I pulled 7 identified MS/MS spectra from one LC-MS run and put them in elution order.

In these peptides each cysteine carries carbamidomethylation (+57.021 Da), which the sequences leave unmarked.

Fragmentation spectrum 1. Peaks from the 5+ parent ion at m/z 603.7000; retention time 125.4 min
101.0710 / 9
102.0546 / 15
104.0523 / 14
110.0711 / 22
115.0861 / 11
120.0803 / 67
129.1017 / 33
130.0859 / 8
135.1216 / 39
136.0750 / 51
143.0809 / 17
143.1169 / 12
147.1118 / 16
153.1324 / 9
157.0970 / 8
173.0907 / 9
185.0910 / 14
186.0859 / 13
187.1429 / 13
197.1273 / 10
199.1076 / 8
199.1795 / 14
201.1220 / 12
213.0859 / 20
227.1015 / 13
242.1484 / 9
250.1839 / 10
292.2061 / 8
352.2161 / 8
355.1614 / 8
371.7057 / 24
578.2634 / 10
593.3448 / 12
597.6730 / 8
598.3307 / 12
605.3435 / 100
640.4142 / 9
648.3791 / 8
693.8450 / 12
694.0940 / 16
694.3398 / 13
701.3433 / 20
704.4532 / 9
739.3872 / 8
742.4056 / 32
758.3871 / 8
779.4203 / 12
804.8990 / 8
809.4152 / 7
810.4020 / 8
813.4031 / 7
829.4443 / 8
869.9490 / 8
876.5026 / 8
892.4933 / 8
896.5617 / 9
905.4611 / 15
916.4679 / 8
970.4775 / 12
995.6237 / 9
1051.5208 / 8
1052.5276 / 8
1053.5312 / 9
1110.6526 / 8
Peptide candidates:
1) AAVPSGASTGIYEALELRDNDKTRYMGK via the M+1 peak	fairly high, 90%
Explained intensity: 24%
Bonds covered: 7 of 27
Taxon: Homo sapiens
Precursor neutral mass: 3013.464 Da (M+1 peak)
Assigned peaks: y1 = 147.1118 | y13++ = 813.4031 | y14++ = 869.9490 | y15++ = 905.4611 | y17++ = 1051.5208 | y17+++ = 701.3433 | b2 = 143.0809 | b3 = 242.1484 | y1-H2O = 129.1017 | y1-NH3 = 130.0859 | a2 = 115.0861 | Imm-E = 102.0546 | Imm-M = 104.0523 | Imm-Y = 136.0750

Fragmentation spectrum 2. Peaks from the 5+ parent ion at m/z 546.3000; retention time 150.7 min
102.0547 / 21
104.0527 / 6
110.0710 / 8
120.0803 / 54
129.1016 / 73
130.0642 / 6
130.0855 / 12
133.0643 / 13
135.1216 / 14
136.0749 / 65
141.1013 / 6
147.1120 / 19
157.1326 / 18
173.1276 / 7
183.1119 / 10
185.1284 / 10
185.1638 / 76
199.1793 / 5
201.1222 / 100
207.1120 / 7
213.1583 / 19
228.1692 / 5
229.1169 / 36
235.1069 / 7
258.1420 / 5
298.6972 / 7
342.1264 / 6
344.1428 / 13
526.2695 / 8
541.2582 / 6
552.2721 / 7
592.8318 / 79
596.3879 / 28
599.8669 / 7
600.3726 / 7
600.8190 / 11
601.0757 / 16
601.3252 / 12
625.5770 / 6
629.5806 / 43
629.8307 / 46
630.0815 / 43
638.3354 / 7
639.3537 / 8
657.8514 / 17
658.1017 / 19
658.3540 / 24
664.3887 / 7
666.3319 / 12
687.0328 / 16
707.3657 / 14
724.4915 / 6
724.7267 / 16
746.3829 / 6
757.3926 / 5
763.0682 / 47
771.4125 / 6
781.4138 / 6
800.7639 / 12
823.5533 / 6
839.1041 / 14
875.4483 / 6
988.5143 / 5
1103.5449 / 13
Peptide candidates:
1) VLDLDLFRVDKGGDPALIRETQEK	fairly high, 90%
Explained intensity: 41%
Bonds covered: 9 of 23
Taxon: Homo sapiens
Precursor neutral mass: 2726.464 Da
Assigned peaks: y1 = 147.1120 | y10++ = 592.8318 | y13++ = 707.3657 | y14++ = 771.4125 | y18+++ = 687.0328 | y19+++ = 724.7267 | y20+++ = 763.0682 | y21+++ = 800.7639 | y22+++ = 839.1041 | b2 = 213.1583 | y1-H2O = 129.1016 | y1-NH3 = 130.0855 | y2-H2O = 258.1420 | a2 = 185.1638 | DLD internal = 344.1428 | Imm-E = 102.0547 | Imm-F = 120.0803

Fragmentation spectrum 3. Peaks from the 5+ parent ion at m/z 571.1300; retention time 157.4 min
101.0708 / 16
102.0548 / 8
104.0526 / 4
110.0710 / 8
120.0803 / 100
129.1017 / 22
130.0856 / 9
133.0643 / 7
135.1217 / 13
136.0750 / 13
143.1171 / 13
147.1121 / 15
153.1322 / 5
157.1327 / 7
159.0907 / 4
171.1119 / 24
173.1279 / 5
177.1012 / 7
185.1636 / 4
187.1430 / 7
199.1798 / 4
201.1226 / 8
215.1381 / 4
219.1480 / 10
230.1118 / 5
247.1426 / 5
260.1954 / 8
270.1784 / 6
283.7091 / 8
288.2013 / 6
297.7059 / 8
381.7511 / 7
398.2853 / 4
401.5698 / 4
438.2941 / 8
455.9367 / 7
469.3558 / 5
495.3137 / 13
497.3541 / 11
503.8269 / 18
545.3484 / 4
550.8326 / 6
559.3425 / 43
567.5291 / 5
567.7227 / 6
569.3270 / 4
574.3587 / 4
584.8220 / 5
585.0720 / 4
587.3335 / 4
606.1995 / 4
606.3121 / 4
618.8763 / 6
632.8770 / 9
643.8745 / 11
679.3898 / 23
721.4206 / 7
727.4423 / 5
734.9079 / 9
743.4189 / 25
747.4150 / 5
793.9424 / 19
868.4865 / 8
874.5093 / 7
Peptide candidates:
1) RLKVPPAINQFTQALDRQTATQLLK via the M+1 peak	fairly high, 90%
Explained intensity: 60%
Bonds covered: 15 of 24
Taxon: Homo sapiens
Precursor neutral mass: 2850.614 Da (M+1 peak)
Assigned peaks: y1 = 147.1121 | y2 = 260.1954 | y3++ = 187.1430 | y10++ = 587.3335 | y11++ = 643.8745 | y12++ = 679.3898 | y13++ = 743.4189 | y14++ = 793.9424 | b3 = 398.2853 | b4 = 497.3541 | b5++ = 297.7059 | b7++ = 381.7511 | b8++ = 438.2941 | b9++ = 495.3137 | b10++ = 559.3425 | b11++ = 632.8770 | b12+++ = 455.9367 | y1-H2O = 129.1017 | y1-NH3 = 130.0856 | y13-NH3++ = 734.9079 | b10-NH3++ = 550.8326 | a4 = 469.3558 | parent-NH3^5 = 567.5291 | TQ internal = 230.1118 | Imm-Q = 101.0708 | Imm-F = 120.0803

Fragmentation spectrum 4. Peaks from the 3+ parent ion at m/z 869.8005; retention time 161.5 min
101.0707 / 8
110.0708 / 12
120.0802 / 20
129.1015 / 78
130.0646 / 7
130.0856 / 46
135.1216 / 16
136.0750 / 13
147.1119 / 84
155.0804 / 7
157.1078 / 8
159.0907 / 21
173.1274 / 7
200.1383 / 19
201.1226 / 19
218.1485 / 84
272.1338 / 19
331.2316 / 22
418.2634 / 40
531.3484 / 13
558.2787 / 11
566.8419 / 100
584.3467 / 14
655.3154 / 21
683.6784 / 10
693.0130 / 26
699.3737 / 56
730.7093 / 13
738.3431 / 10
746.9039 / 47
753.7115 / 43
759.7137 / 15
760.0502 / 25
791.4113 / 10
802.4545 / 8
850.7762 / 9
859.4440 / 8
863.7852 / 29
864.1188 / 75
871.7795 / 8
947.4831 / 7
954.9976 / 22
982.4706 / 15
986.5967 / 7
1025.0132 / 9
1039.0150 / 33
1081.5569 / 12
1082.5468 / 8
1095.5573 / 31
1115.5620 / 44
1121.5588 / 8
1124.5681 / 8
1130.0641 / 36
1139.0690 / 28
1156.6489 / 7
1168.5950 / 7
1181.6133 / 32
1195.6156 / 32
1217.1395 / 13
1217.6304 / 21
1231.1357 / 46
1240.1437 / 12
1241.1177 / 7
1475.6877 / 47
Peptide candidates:
1) RDLAKDITSDTSGDFRNALLSLAK	fairly high, 90%
Explained intensity: 71%
Bonds covered: 11 of 23
Taxon: Homo sapiens
Precursor neutral mass: 2606.380 Da
Assigned peaks: y1 = 147.1119 | y2 = 218.1485 | y3 = 331.2316 | y4 = 418.2634 | y5 = 531.3484 | y10++ = 566.8419 | y14++ = 746.9039 | y18++ = 954.9976 | b2 = 272.1338 | b5 = 584.3467 | b6 = 699.3737 | b10 = 1115.5620 | b10++ = 558.2787 | b14 = 1475.6877 | b14++ = 738.3431 | b18++ = 982.4706 | b19++ = 1039.0150 | b20++ = 1095.5573 | b21++ = 1139.0690 | b22++ = 1195.6156 | b23++ = 1231.1357 | y1-H2O = 129.1015 | y1-NH3 = 130.0856 | y2-H2O = 200.1383 | y2-NH3 = 201.1226 | b21-H2O++ = 1130.0641 | parent-H2O+++ = 863.7852 | parent-NH3+++ = 864.1188 | Imm-F = 120.0802

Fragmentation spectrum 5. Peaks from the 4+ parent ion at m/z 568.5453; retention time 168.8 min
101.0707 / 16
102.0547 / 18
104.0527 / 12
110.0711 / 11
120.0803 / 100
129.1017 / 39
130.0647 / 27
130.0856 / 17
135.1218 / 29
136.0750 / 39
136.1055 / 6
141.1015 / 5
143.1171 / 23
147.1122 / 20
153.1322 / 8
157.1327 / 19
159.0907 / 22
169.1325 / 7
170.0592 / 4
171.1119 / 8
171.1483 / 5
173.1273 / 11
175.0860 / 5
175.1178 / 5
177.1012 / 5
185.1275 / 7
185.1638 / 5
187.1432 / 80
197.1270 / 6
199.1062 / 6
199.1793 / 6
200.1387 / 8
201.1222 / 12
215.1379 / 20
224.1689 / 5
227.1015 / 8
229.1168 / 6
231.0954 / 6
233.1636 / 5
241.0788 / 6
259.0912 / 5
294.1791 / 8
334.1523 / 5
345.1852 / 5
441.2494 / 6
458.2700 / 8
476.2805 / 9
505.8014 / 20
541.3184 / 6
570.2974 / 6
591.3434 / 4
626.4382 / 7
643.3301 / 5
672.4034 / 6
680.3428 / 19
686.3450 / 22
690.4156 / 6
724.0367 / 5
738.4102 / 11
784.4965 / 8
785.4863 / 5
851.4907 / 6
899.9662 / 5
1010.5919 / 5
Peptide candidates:
1) TLEEEFARKLQEQEVFFK	fairly high, 90%
Explained intensity: 44%
Bonds covered: 7 of 17
Taxon: Homo sapiens
Precursor neutral mass: 2270.152 Da
Assigned peaks: y1 = 147.1122 | y2 = 294.1791 | y3 = 441.2494 | y14++ = 899.9662 | y15+++ = 643.3301 | y16+++ = 686.3450 | y17+++ = 724.0367 | b2 = 215.1379 | y1-H2O = 129.1017 | y1-NH3 = 130.0856 | b2-H2O = 197.1270 | a2 = 187.1432 | Imm-Q = 101.0707 | Imm-E = 102.0547 | Imm-F = 120.0803

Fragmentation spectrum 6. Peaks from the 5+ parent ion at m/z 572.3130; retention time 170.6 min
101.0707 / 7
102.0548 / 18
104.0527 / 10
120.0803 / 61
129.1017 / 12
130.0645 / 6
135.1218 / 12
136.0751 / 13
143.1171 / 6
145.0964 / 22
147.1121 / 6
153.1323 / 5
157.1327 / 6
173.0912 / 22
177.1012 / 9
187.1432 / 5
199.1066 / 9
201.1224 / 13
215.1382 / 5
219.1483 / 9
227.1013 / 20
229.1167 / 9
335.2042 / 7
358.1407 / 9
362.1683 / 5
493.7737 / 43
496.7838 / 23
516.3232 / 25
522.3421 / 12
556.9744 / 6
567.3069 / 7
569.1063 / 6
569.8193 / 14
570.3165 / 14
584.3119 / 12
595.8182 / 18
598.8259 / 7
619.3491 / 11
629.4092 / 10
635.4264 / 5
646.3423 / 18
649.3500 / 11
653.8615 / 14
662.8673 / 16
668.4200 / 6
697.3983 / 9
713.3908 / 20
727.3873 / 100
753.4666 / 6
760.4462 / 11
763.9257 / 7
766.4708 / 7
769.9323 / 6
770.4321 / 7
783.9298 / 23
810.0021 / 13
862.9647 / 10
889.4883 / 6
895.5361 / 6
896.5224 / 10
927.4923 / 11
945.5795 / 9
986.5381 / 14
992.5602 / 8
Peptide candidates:
1) ALRDAGLAVRDVSELTGFPEMLGGRVK	high, 99%
Explained intensity: 63%
Bonds covered: 15 of 26
Taxon: Homo sapiens
Precursor neutral mass: 2856.529 Da
Assigned peaks: y1 = 147.1121 | y5 = 516.3232 | y6 = 629.4092 | y7 = 760.4462 | y8 = 889.4883 | y9 = 986.5381 | y9++ = 493.7737 | y10++ = 567.3069 | y11++ = 595.8182 | y12++ = 646.3423 | b6 = 584.3119 | b7 = 697.3983 | b11++ = 569.8193 | b12++ = 619.3491 | b13++ = 662.8673 | b14++ = 727.3873 | b15++ = 783.9298 | b17++ = 862.9647 | y1-H2O = 129.1017 | b13-H2O++ = 653.8615 | b18-H2O++ = 927.4923 | a2 = 157.1327 | LT-CO internal = 187.1432 | PE-CO internal = 199.1066 | LT internal = 215.1382 | PE internal = 227.1013 | PEM internal = 358.1407 | Imm-E = 102.0548 | Imm-M = 104.0527 | Imm-F = 120.0803 | b11++ isotope = 570.3165

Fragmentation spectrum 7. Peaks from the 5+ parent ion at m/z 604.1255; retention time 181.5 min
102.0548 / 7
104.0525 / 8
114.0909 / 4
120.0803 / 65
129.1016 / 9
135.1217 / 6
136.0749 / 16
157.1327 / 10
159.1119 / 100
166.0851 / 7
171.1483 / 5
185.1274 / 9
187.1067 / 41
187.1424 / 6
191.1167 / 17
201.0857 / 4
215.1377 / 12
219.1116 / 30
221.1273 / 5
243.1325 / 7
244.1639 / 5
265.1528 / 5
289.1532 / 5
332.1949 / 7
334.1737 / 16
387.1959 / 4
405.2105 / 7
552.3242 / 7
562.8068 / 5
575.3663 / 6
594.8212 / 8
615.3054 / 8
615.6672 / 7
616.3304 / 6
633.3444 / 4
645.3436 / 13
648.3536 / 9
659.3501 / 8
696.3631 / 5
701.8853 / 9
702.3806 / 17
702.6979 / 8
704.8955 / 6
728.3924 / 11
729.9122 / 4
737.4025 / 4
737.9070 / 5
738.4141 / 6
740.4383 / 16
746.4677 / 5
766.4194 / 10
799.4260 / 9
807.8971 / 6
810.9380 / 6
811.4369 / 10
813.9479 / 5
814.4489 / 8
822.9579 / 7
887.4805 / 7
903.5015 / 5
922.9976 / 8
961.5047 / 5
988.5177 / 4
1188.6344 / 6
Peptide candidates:
1) KTQEQLALEMAELTARISQLEMARQK	fairly high, 90%
Explained intensity: 18%
Bonds covered: 9 of 25
Taxon: Homo sapiens
Precursor neutral mass: 3015.591 Da
Assigned peaks: y5 = 633.3444 | y13++ = 766.4194 | y14++ = 822.9579 | y15++ = 887.4805 | y16++ = 922.9976 | y16+++ = 615.6672 | y17++ = 988.5177 | y17+++ = 659.3501 | b5 = 615.3054 | b6 = 728.3924 | b7 = 799.4260 | y1-H2O = 129.1016 | y14-H2O++ = 813.9479 | y14-NH3++ = 814.4489 | Imm-E = 102.0548 | Imm-M = 104.0525

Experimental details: Origin (species): Homo sapiens. Q-Exactive Plus LC-MS/MS proteomics of cell lysate; S1-S4 are fractions or sample sets, with 'Neg' and 'Pos' probably denoting set labels. Enzyme: trypsin. Precursors were fragmented using HCD.